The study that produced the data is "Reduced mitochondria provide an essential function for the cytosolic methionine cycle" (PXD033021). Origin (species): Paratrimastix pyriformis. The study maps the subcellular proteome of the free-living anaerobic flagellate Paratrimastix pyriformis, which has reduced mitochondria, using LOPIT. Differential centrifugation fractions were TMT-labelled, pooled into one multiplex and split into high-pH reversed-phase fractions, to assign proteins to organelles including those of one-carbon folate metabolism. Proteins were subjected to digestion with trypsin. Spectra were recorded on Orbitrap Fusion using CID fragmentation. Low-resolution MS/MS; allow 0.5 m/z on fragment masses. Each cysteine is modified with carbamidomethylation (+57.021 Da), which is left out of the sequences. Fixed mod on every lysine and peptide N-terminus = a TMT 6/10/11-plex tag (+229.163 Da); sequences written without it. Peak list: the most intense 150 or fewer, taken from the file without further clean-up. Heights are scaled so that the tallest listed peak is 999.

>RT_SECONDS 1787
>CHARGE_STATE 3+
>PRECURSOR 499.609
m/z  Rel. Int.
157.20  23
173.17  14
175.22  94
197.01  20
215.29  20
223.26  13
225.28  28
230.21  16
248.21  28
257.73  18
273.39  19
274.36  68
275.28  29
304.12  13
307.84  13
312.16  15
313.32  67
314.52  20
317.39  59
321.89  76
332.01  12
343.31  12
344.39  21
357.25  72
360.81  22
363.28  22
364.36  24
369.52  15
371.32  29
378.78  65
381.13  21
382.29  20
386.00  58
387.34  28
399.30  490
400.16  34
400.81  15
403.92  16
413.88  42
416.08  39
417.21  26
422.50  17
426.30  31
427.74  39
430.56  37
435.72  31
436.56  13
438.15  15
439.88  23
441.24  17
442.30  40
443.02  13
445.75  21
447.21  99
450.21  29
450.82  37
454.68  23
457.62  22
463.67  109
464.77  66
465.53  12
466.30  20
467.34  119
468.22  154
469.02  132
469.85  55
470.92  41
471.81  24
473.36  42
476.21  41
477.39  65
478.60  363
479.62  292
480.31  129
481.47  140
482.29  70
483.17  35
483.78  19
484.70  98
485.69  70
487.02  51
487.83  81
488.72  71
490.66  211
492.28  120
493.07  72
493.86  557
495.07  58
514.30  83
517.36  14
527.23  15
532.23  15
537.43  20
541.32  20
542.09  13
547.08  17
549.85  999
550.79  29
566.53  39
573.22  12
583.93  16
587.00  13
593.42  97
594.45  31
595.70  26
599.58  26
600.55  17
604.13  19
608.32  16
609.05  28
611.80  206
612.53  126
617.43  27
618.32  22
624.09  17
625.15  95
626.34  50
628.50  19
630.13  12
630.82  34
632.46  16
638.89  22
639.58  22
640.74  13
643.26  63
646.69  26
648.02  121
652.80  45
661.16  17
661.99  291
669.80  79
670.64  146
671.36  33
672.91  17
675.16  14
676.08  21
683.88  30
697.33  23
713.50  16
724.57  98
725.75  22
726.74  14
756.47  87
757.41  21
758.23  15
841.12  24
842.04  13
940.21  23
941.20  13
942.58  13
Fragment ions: y1 (175.22) | y3 (399.30) | y4 (514.30) | y5 (643.26) | y6 (756.47) | b7++ (549.85) | b8++ (593.42) | b9++ (661.99) | b4-NH3 (724.57) | y8++ or b6++ (492.28) | precursor-H2O+++ (493.86) | y3 13C (400.16) | b4-NH3 13C (725.75) | y6 13C (757.41)
Candidate: RQQVLEDSHR (99%)
Modified residues: only the fixed ones | Formula: C59[13C]4H106N21[15N]O20 | Calculated monoisotopic mass: 1495.8058 Da | Neutral mass: 1495.805 Da